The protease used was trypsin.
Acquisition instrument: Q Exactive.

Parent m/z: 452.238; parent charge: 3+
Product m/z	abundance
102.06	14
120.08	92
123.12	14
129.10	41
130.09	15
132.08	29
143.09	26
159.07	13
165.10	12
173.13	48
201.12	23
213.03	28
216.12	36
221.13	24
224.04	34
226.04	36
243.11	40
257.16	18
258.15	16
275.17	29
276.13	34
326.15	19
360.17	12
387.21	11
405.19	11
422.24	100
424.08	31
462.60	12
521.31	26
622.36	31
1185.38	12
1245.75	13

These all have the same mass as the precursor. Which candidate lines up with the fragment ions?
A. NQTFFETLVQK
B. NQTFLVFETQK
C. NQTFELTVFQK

NQTFELTVFQK, choice C. The b and y ion matches total 2 for A, 2 for B and 5 for C.

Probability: 0.99
Matched peaks:
102.06: imm. E
120.08: imm. F
129.10: y1-H2O
130.09: y1-NH3
173.13: int(TV-CO)
201.12: int(TV)
243.11: b2
257.16: y2-H2O
258.15: y2-NH3
275.17: y2
276.13: int(FQ)
326.15: b3-H2O
422.24: y3
521.31: y4
622.36: y5